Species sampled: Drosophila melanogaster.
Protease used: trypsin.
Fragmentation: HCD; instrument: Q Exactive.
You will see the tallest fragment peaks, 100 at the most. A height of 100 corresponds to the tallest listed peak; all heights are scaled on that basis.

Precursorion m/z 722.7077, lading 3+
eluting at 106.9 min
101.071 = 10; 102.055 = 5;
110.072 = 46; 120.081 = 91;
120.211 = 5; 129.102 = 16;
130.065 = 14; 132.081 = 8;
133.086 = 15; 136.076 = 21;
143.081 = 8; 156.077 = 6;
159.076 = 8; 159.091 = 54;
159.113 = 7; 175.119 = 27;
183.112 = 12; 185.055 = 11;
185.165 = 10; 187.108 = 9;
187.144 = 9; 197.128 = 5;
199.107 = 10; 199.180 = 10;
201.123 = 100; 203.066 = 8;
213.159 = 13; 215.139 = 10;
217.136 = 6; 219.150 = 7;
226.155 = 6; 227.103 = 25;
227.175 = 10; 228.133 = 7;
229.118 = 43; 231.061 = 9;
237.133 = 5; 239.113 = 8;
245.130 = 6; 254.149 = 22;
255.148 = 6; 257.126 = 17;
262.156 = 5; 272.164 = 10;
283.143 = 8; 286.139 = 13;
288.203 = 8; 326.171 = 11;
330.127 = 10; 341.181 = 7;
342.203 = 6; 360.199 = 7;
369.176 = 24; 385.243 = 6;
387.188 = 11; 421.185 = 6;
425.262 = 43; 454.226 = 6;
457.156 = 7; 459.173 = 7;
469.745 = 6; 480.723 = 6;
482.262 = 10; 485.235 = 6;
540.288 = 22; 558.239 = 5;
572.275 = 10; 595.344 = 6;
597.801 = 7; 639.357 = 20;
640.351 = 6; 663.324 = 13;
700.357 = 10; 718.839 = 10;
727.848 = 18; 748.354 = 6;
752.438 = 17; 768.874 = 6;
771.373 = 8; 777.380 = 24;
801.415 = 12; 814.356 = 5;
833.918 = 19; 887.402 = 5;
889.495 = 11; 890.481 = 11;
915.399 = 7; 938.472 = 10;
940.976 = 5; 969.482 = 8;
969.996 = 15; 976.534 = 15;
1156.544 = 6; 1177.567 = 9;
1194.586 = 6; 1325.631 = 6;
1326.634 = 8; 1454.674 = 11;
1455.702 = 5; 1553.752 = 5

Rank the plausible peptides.
1) DLGTLLVEMW[Dioxidation]SHLVDHLR, 0.90

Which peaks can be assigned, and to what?
175.12 = y_1, 288.20 = y_2, 425.26 = y_3, 540.29 = y_4, 639.36 = y_5, 752.44 = y_6, 889.50 = y_7, 976.53 = y_8, 1194.59 = y_9, 597.80 = y_9++, 1325.63 = y_10, 663.32 = y_10++, 1454.67 = y_11, 727.85 = y_11++, 1553.75 = y_12, 777.38 = y_12++, 833.92 = y_13++, 890.48 = y_14++, 940.98 = y_15++, 969.48 = y_16++, 229.12 = b_2, 286.14 = b_3, 387.19 = b_4, 1177.57 = y_9-NH3, 718.84 = y_11-H2O++, 768.87 = y_12-NH3++, 369.18 = b_4-H2O, 482.26 = b_5-H2O, 595.34 = b_6-H2O, 201.12 = a_2, 159.08 = int. GT, 185.17 = int. LV-CO, 187.14 = int. TL-CO, 197.13 = int. TL-H2O, 199.18 = int. LL-CO, 213.16 = int. LV, 215.14 = int. TL, 227.18 = int. LL, 342.20 = int. LVE, 385.24 = int. LGTL, 102.06 = Imm-E, 110.07 = Imm-H, 159.09 = Imm-W, 1326.63 = y_10 isotope

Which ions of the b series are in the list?
b2, b3 and b4.

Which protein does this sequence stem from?
Cyclic GMP-AMP synthase-like protein (CG7194, Q9VSH0), residues 271 to 288.

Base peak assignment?
You are looking at a_2 at m/z 201.123, which corresponds to the first 2 residues (DL), charge 1+, minus CO.

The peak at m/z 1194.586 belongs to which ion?
Identity of m/z 1194.586: y_9 - the last 9 residues (WSHLVDHLR), charge 1+.